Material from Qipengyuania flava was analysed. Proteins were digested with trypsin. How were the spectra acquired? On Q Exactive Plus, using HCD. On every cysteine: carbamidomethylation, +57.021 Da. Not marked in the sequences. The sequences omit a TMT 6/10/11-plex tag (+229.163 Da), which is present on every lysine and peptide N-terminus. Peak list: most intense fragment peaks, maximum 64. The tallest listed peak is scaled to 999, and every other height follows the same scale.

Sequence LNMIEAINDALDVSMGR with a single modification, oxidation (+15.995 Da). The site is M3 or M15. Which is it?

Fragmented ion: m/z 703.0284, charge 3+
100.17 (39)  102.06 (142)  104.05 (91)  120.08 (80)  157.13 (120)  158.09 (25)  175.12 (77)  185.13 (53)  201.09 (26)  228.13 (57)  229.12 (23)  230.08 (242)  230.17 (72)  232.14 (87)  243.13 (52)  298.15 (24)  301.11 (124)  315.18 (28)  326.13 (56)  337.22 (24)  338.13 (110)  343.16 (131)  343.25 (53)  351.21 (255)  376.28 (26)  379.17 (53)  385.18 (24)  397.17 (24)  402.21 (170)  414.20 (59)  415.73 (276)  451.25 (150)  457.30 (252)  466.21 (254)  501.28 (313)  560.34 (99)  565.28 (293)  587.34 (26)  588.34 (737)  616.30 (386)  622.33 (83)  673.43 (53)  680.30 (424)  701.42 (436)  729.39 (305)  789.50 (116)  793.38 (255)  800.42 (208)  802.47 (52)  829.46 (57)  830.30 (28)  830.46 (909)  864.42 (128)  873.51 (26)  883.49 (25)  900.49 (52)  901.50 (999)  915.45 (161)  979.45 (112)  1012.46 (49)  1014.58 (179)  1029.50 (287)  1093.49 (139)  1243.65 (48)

For b(3) at 588.34, b(5) at 830.46 and b(6) at 901.50, M15 gives a match and placement on M3 gives none. Modification site M15, peptide LNMIEAINDALDVSM[Oxidation]GR.

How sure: almost certain
Marked peaks: imm E at 102.06; imm M at 104.05; int AI-CO at 157.13; y(1)-NH3 at 158.09; y(1) at 175.12; int AI at 185.13; int EA at 201.09; int IN at 228.13; int LD at 229.12; int ND at 230.08; cleaved tag at 230.17; y(2) at 232.14; int IE at 243.13; int NDA at 301.11; y(3)-CH4SO at 315.18; int IND at 343.16; b(1) at 343.25; y(3) at 379.17; y(4)-CH4SO at 402.21; int AIND at 414.20; b(2) at 457.30; y(4) at 466.21; y(5)-CH4SO at 501.28; a(3) at 560.34; y(5) at 565.28; b(3) at 588.34; y(6)-CH4SO at 616.30; a(4) at 673.43; y(6) at 680.30; b(4) at 701.42; y(7)-CH4SO at 729.39; y(7) at 793.38; y(8)-CH4SO at 800.42; a(5) at 802.47; b(5) at 830.46; y(8) at 864.42; a(6) at 873.51; b(6)-H2O at 883.49; b(6) at 901.50; y(9)-CH4SO at 915.45; y(9) at 979.45; b(7) at 1014.58; y(10)-CH4SO at 1029.50; y(10) at 1093.49; b(9) at 1243.65